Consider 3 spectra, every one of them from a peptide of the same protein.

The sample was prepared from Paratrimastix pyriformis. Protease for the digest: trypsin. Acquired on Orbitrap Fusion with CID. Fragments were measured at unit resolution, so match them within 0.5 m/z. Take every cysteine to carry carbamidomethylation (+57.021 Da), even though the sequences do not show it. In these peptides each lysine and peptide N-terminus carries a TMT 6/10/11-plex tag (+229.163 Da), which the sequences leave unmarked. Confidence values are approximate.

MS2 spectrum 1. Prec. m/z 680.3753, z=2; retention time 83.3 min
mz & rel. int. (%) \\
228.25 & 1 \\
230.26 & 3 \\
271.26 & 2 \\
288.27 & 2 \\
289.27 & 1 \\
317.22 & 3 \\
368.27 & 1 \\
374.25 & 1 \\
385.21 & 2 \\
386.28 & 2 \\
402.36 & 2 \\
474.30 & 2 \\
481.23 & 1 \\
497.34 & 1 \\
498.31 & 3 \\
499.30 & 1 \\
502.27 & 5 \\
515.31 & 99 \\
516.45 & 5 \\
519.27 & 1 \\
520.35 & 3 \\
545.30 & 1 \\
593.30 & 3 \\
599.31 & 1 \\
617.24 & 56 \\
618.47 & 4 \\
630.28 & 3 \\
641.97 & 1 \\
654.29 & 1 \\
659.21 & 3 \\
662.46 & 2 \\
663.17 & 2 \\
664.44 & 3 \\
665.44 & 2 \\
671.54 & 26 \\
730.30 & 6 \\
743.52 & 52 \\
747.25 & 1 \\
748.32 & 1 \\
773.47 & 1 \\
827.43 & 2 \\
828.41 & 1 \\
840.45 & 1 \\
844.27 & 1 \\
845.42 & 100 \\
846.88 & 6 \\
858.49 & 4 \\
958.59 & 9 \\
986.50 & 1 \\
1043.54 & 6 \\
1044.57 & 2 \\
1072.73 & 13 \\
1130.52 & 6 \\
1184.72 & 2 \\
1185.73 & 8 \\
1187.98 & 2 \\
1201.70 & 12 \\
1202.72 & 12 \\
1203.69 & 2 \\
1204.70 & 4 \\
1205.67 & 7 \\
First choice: SGQDLDLNLR
Assignment confidence: very strong
Also possible: n/a
What each peak is:
- y4, 515.31
- y5, 630.28
- y6, 743.52
- y7, 858.49
- y9, 1043.54
- b1, 317.22
- b3, 502.27
- b4, 617.24
- b5, 730.30
- b6, 845.42
- b7, 958.59
- b8, 1072.73
- b9, 1185.73
- y4-NH3, 498.31
- b6-H2O, 827.43
- precursor-H2O²⁺, 671.54
- y4-NH3 13C, 499.30
- y4 13C, 516.45
- y9 13C, 1044.57

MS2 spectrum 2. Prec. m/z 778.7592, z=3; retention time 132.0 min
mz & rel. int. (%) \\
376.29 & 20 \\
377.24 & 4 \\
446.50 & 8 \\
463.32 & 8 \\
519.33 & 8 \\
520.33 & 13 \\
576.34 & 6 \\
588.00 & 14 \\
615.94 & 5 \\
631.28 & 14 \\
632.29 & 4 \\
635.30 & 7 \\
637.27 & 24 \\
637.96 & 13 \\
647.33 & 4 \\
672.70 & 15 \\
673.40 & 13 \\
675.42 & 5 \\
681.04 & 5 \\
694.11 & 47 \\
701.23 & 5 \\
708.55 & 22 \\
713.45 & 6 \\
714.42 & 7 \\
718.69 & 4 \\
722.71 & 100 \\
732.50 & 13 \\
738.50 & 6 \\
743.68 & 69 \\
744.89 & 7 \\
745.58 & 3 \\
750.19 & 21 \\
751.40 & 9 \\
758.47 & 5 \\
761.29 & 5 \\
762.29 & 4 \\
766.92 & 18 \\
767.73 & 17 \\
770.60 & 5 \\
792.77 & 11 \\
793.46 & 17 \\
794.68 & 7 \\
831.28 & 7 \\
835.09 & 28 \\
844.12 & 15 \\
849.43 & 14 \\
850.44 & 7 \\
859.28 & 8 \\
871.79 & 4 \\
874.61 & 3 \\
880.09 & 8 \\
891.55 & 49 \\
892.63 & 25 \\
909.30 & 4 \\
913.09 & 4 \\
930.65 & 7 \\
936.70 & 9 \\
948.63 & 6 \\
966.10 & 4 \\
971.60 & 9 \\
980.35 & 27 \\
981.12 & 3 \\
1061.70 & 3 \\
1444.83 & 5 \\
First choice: STTPGWSVEVLVVDDGSK
Assignment confidence: very strong
Also possible: n/a
What each peak is:
- y1, 376.29
- y2, 463.32
- y3, 520.33
- y4, 635.30
- y6, 849.43
- y7, 948.63
- y8, 1061.70
- y12²⁺, 738.50
- b3, 519.33
- b5, 673.40
- b9²⁺, 588.00
- b10²⁺, 637.27
- b11²⁺, 694.11
- b12²⁺, 743.68
- b13²⁺, 792.77
- b16²⁺, 936.70
- b17²⁺, 980.35
- y1 13C, 377.24

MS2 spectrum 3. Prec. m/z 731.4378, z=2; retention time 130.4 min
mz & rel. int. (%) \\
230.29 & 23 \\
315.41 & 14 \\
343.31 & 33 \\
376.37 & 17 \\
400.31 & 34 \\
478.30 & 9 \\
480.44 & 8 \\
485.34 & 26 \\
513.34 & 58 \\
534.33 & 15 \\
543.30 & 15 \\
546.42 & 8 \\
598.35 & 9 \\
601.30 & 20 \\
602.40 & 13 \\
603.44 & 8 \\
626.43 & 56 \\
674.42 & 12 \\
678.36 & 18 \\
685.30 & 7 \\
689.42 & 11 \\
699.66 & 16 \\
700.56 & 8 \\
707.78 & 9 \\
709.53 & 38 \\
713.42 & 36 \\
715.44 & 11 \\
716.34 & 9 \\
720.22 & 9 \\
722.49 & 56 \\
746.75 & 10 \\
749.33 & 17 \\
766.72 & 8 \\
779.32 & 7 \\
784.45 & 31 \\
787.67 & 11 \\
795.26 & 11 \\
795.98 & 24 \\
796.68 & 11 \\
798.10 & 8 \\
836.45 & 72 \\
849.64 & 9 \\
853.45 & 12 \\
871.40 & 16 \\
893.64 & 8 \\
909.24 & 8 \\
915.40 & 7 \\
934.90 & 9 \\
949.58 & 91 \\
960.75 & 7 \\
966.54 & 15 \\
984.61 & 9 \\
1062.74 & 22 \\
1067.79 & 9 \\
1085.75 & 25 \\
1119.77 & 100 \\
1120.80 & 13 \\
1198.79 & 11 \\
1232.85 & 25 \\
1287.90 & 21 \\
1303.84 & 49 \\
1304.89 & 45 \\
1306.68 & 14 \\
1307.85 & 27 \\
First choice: LGLISASLTMAR
Assignment confidence: very strong
Also possible: n/a
What each peak is:
- y4, 478.30
- y6, 678.36
- y7, 749.33
- y8, 836.45
- y9, 949.58
- y10, 1062.74
- y11, 1119.77
- b1, 343.31
- b2, 400.31
- b3, 513.34
- b4, 626.43
- b5, 713.42
- b6, 784.45
- b8, 984.61
- b9, 1085.75
- b11, 1287.90
- b6-H2O, 766.72
- b9-H2O, 1067.79
- b10-H2O, 1198.79
- a1, 315.41
- a3, 485.34
- precursor-H2O²⁺, 722.49
- y11 13C, 1120.80

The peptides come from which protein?
Dolichyl-phosphate beta-glucosyltransferase (PAPYR_7761, A0ABQ8UEY8).

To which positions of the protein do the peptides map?
STTPGWSVEVLVVDDGSK (496-513), SGQDLDLNLR (523-532), LGLISASLTMAR (688-699).

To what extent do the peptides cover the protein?
Together they cover 40 out of 745 residues (5%).